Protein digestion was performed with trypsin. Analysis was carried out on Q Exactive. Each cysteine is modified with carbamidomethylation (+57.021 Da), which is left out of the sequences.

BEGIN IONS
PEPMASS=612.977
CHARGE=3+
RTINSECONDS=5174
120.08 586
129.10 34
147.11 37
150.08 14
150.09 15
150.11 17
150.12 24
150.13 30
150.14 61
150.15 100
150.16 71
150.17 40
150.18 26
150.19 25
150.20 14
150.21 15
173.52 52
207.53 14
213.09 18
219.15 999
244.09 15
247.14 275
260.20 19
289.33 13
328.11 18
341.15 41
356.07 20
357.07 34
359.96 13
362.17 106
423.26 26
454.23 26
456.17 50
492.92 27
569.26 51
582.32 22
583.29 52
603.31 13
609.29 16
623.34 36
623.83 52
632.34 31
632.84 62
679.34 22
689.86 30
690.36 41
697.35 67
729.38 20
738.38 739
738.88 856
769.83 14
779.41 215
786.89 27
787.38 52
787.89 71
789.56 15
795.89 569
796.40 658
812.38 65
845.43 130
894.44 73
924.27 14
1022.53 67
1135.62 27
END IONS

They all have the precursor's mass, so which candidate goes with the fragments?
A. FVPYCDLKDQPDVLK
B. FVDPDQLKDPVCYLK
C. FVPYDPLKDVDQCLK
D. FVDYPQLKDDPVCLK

The peptide is FVDPDQLKDPVCYLK (B).

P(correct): 99%
Identified fragments:
| m/z | ion |
|---|---|
| 219.15 | a(2) |
| 738.88 | y(12)(2+)+i |
| 738.38 | y(12)(2+) |
| 796.40 | y(13)(2+)+i |
| 120.08 | F immonium |
| 795.89 | y(13)(2+) |
| 247.14 | b(2) |
| 779.41 | y(6) |
| 845.43 | y(14)(2+) |
| 362.17 | b(3) |
| 894.44 | y(7) |
| 787.89 | y(13)-17(2+)+i |
| 697.35 | internal-PDQLKD |
| 1022.53 | y(8) |
| 623.83 | y(10)-17(2+) |
| 787.38 | y(13)-17(2+) |
| 583.29 | y(4) |
| 456.17 | internal-DPDQ |
| 690.36 | y(11)(2+)+i |
| 341.15 | internal-PDQ |
| 147.11 | y(1) |
| 623.34 | y(10)-18(2+) |
| 129.10 | y(1)-18 |
| 632.34 | y(10)(2+) |
| 689.86 | y(11)(2+) |
| 1135.62 | y(9) |
| 786.89 | y(13)-18(2+) |
| 423.26 | y(3) |
| 454.23 | internal-PDQL |
| 582.32 | internal-PDQLK |
| 729.38 | y(12)-18(2+) |
| 260.20 | y(2) |
| 328.11 | internal-DPD |
| 213.09 | internal-DP |
| 244.09 | internal-DQ |